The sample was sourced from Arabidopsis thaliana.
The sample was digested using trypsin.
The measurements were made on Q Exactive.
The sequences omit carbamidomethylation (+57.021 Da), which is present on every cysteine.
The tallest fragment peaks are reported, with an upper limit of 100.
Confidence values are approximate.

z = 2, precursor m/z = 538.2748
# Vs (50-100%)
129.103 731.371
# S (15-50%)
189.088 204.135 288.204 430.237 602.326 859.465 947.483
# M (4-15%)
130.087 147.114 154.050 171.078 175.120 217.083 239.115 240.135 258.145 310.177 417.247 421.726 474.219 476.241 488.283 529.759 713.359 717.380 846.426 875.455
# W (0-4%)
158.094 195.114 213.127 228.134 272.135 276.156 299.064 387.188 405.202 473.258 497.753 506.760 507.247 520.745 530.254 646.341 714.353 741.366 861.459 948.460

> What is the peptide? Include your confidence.
SEKENAEIR
Reliability: confident

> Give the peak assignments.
{"158.094": "y1-17", "175.120": "y1", "189.088": "a2", "217.083": "b2", "240.135": "EK-18 internal", "258.145": "EK internal", "288.204": "y2", "387.188": "EKE internal", "417.247": "y3", "421.726": "y7-17(2+)", "430.237": "y7(2+)", "474.219": "b4", "488.283": "y4", "529.759": "p-17(2+)", "602.326": "y5", "713.359": "y6-18", "731.371": "y6", "859.465": "y7"}

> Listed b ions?
b2 and b4.

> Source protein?
T-complex protein 1 subunit eta (CCT7, Q9SF16), residues 251 to 259.

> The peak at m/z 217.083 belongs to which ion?
The ion at m/z 217.083 is b2, corresponding to the first 2 residues (SE), charge 1+.